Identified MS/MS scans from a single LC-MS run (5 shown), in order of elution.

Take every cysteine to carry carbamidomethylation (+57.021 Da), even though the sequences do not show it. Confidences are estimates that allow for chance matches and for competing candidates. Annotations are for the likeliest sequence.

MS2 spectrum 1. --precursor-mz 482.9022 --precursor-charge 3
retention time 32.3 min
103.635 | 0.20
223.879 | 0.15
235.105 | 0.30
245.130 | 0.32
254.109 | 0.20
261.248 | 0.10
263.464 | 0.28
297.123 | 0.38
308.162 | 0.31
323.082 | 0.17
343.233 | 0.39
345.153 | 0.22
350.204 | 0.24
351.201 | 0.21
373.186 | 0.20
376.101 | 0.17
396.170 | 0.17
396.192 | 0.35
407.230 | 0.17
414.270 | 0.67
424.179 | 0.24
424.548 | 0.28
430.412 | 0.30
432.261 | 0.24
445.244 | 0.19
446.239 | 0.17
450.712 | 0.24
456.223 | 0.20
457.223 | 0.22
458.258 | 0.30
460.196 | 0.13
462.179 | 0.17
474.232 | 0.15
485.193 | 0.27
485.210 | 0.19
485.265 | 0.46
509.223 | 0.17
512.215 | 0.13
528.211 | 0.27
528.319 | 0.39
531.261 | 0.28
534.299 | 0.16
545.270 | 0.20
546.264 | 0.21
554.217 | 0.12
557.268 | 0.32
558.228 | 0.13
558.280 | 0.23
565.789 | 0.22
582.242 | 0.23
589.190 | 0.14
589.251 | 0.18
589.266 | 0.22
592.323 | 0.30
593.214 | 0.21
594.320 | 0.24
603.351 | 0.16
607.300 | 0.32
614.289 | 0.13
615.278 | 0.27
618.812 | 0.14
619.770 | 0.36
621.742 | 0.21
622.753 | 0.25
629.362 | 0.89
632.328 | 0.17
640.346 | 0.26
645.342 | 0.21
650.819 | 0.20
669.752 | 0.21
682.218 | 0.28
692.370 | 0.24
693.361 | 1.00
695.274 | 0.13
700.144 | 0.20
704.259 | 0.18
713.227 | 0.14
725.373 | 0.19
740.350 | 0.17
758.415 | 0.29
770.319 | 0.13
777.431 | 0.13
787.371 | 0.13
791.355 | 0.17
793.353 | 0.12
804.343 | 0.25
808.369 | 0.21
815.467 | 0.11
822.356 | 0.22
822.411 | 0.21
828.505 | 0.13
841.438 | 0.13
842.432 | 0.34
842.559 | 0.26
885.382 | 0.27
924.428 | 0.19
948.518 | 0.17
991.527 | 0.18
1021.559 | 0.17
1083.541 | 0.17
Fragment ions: {"b2": 235.11, "y3-CH4SO": 343.23, "y3": 407.23, "y4-CH4SO": 414.27, "b8^2": 485.21, "b9-NH3^2": 512.22, "b5-H2O": 589.27, "y5": 592.32, "y6": 693.36, "y7-H2O": 822.41, "y9": 1083.54}
Rank 1: FSEDKFTNAM(ox)IK
Assignment confidence: 0.90
Modifications: oxidation on M10
Intensity explained: 16%
Bond coverage: 6 of 11

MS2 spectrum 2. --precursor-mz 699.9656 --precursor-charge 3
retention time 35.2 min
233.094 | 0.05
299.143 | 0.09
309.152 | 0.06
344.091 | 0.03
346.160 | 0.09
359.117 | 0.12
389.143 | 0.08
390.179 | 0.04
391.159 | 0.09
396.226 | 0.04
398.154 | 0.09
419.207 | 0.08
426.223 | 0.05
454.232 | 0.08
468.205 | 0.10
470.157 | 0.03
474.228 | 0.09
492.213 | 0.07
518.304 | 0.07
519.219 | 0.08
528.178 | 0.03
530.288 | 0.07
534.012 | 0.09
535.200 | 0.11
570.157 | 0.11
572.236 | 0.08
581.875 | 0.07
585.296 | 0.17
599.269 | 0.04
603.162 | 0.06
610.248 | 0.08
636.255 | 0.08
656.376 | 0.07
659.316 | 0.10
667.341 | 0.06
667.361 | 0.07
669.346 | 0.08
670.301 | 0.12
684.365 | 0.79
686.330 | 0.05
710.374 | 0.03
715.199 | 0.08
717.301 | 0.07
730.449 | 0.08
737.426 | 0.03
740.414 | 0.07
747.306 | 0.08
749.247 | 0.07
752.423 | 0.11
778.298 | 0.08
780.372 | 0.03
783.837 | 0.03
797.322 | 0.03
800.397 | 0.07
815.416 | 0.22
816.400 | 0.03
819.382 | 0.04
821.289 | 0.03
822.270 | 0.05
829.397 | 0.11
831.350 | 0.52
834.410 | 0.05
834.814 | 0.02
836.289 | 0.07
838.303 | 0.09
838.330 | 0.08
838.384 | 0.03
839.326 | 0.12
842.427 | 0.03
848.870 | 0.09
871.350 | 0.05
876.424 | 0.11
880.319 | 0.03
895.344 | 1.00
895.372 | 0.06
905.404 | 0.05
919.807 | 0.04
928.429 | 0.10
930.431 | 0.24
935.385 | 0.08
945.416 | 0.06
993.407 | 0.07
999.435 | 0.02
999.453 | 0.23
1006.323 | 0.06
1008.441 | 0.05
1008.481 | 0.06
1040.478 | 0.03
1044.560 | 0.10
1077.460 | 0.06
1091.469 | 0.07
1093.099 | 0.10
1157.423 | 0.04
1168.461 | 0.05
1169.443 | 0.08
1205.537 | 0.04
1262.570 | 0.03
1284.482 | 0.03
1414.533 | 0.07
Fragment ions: {"int GGED": 359.12, "y3-H2O": 390.18, "y6^2": 391.16, "b4-NH3": 396.23, "y4-H2O": 519.22, "b6": 585.30, "a7": 656.38, "b7-NH3": 667.34, "b7": 684.37, "b8": 815.42, "y7-NH3": 821.29, "y8-CH4SO": 831.35, "y15-NH3^2": 834.81, "y7": 838.33, "y8": 895.34, "b9": 930.43, "y9": 1008.44, "y10": 1168.46, "y12": 1414.53}
Rank 1: KAVNDGVMDCLGGEDEM(ox)NK
Assignment confidence: 0.90
Modifications: oxidation on M17
Intensity explained: 41%
Bond coverage: 8 of 18

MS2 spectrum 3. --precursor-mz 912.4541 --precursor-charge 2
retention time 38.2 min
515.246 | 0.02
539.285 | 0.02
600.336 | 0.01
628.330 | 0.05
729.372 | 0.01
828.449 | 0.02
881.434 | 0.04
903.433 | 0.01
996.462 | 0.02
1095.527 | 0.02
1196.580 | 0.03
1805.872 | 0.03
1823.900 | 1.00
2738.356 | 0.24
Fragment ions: {"b5": 515.25, "y5": 539.29, "a6": 600.34, "b6": 628.33, "b7": 729.37, "b8": 828.45, "y9": 881.43, "y10": 996.46, "y11": 1095.53, "y12": 1196.58, "precursor": 1823.90}
Rank 1: KEADAITVDGGEVYTAGK
Assignment confidence: 0.90
Modifications: none
Intensity explained: 81%
Bond coverage: 6 of 17

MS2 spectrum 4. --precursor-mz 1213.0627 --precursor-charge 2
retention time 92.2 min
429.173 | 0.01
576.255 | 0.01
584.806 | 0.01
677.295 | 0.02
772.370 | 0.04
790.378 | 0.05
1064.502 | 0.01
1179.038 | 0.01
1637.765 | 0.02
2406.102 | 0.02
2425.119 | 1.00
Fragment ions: {"b5": 576.26, "b6": 677.30, "b7-H2O": 772.37, "b7": 790.38, "y18^2": 1064.50, "precursor": 2425.12}
Rank 1: APEMFTLPSFCEAVELEETPK
Assignment confidence: 0.90
Modifications: only the fixed ones
Intensity explained: 94%
Bond coverage: 4 of 20

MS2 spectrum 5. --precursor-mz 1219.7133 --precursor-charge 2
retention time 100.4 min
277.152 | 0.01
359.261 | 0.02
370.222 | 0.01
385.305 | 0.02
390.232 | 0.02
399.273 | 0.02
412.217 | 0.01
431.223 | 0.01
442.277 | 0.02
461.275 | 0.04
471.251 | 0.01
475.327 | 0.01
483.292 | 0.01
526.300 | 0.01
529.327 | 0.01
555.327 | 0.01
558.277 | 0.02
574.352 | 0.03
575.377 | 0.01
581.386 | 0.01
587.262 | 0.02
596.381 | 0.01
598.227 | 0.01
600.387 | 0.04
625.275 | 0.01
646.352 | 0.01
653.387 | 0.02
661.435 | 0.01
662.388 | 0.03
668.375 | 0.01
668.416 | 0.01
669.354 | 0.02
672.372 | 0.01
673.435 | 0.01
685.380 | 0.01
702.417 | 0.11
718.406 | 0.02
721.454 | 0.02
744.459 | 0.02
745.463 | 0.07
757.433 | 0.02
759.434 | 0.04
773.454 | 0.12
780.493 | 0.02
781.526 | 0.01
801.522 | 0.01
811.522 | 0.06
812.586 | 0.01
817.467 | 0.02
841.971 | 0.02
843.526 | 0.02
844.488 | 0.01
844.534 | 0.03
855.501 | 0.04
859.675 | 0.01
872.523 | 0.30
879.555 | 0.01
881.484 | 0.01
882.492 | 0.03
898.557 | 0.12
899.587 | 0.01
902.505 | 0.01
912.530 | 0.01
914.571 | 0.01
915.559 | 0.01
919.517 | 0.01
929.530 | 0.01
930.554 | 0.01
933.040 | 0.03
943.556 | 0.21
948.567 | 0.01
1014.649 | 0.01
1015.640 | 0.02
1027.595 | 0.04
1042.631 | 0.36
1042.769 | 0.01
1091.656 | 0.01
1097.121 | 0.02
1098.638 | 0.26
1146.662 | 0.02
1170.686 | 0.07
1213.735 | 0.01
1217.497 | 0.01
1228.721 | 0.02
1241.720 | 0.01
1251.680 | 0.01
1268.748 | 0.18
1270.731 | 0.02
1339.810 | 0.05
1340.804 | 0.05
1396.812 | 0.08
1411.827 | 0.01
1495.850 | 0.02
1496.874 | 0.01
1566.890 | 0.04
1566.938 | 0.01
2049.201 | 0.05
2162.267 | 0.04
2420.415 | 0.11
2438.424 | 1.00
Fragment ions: {"b2": 277.15, "y3": 359.26, "b3": 390.23, "b5": 574.35, "b6-NH3": 685.38, "b6": 702.42, "a7": 745.46, "b7": 773.45, "y7": 811.52, "b8-NH3": 855.50, "b8": 872.52, "y8": 898.56, "a9": 915.56, "y19^2": 933.04, "b9": 943.56, "y9": 1027.60, "b10": 1042.63, "y10": 1098.64, "b12": 1170.69, "y12": 1268.75, "y13": 1339.81, "b14": 1340.80, "y14": 1396.81, "b15": 1411.83, "y15": 1495.85, "y16": 1566.89, "y21": 2049.20, "y22": 2162.27, "precursor": 2438.42}
Rank 1: YILLAQAVAVGAGIAESPIEIIVK
Assignment confidence: 0.98
Modifications: none
Intensity explained: 74%
Bond coverage: 15 of 23

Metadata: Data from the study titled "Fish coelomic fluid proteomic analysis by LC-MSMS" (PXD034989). The digest was prepared with trypsin. Spectra from timsTOF Pro.